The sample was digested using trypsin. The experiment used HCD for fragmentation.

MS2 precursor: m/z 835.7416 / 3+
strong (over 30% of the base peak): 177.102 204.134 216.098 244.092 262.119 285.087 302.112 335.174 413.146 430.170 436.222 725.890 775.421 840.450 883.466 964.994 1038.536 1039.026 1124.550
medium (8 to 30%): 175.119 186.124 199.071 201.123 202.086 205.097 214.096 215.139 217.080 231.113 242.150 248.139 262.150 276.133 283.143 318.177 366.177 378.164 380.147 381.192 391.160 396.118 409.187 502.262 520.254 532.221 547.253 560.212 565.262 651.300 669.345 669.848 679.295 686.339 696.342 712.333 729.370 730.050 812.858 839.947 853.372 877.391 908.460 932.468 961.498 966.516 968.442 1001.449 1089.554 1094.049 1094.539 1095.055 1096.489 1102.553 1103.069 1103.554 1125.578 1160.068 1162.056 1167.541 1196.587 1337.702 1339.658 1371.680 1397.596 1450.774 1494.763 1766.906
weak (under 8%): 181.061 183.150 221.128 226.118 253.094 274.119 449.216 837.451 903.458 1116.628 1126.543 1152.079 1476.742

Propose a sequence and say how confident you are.
WDQFYSEVLGRPTTLFETMGK
Probability: 99%

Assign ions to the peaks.
186.12 → y2-H2O
199.07 → int(SE-H2O)
204.13 → y2
215.14 → int(TL)
216.10 → int(DQ-CO)
217.08 → int(SE)
244.09 → int(DQ)
248.14 → int(QF-CO)
274.12 → a2
276.13 → int(QF)
302.11 → b2
335.17 → y3
378.16 → int(FET)
380.15 → int(YSE)
391.16 → int(DQF)
413.15 → b3-NH3
430.17 → b3
436.22 → y4
547.25 → y5-H2O
560.21 → b4-NH3
565.26 → y5
669.35 → y12²⁺
669.85 → y12²⁺+i
712.33 → y6
725.89 → y13²⁺
775.42 → y14²⁺
839.95 → y15²⁺
840.45 → y15²⁺+i
883.47 → y16²⁺
908.46 → y8-H2O
964.99 → y17²⁺
1038.54 → y18²⁺
1094.05 → y19-NH3²⁺
1102.55 → y19²⁺
1124.55 → y10
1160.07 → y20²⁺
1337.70 → y12
1450.77 → y13

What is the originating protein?
UDP-glucuronosyltransferase 2B11 (UGT2B11, O75310), residues 232 to 252; number of other genes with the same peptide: 3.

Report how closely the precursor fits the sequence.
The error is -0.6 ppm relative to the theoretical m/z of 835.7421.